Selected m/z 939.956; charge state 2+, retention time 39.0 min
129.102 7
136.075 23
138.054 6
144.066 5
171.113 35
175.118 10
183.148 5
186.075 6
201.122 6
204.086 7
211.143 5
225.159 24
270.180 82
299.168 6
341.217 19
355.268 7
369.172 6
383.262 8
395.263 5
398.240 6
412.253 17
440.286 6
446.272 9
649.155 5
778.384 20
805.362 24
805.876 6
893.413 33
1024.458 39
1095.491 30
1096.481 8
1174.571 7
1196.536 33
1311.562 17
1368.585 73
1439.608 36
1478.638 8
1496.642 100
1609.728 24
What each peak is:
ion	m/z
b2	171.11
y1	175.12
b3	270.18
int LGAG	299.17
int AVLG	341.22
a4	355.27
b4	383.26
b5	440.29
y4	446.27
y7	778.38
y16²⁺	805.36
y8	893.41
y9	1024.46
y10	1095.49
y11	1196.54
y12	1311.56
y13	1368.59
y14	1439.61
y15-H2O	1478.64
y15	1496.64
y16	1609.73
Sequence: VAVLGAGDTAMDC(cam)ATSALR
How sure: 99%
Formula: C76H131N23O28S2 | Cleavages seen: 13 of 18 | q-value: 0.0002 | Precursor neutral mass: 1877.897 Da | Order not shown by the fragments: V1-A2, C13-T15, S16-L18

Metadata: Sample conditions: material: salivary glands (mature females); extract: soluble protein, trypsin digest. enzyme=trypsin. MS instrument: Q Exactive Plus.